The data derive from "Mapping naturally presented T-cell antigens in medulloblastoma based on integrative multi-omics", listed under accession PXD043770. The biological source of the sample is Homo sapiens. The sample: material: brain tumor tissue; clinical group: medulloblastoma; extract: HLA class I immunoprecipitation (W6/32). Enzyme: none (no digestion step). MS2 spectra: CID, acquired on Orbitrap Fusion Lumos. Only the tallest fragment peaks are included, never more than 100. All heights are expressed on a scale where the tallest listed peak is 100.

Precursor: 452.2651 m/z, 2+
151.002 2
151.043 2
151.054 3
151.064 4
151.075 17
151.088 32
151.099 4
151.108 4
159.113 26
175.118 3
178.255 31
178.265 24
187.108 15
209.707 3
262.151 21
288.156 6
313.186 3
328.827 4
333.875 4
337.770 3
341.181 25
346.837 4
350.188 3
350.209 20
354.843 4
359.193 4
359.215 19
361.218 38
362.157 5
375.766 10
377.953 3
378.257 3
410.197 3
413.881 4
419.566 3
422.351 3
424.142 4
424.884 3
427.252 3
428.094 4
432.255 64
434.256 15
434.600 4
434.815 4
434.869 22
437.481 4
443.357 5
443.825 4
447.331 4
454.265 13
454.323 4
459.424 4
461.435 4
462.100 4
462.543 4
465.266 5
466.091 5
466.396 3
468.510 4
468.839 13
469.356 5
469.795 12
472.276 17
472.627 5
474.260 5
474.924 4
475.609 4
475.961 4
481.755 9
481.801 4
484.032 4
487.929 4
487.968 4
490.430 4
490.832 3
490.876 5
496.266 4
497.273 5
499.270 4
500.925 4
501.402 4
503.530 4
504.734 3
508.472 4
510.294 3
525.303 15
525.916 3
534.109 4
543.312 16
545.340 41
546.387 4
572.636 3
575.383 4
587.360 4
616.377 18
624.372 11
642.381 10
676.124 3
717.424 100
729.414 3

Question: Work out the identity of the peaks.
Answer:
- 175.12: y1
- 262.15: y2
- 361.22: y3
- 432.26: y4
- 545.34: y5
- 616.38: y6
- 717.42: y7
- 359.22: y7(2+)
- 187.11: b2
- 288.16: b3
- 359.19: b4
- 472.28: b5
- 543.31: b6
- 642.38: b7
- 729.41: b8
- 350.21: y7-H2O(2+)
- 341.18: b4-H2O
- 454.27: b5-H2O
- 525.30: b6-H2O
- 624.37: b7-H2O
- 159.11: a2

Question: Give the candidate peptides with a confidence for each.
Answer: SVTALAVSR (confidence 99%)

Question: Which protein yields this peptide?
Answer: E3 ubiquitin-protein ligase TRAF7 (TRAF7, Q6Q0C0), residues 645 to 653.

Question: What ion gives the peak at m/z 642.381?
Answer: Ion: b7. m/z: 642.381. Corresponds to the first 7 residues (SVTALAV), charge 1+.

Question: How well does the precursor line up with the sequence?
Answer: -3.2 ppm, based on a calculated m/z of 452.2665.

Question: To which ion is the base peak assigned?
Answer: m/z 717.424: y7, the last 7 residues (TALAVSR), charge 1+.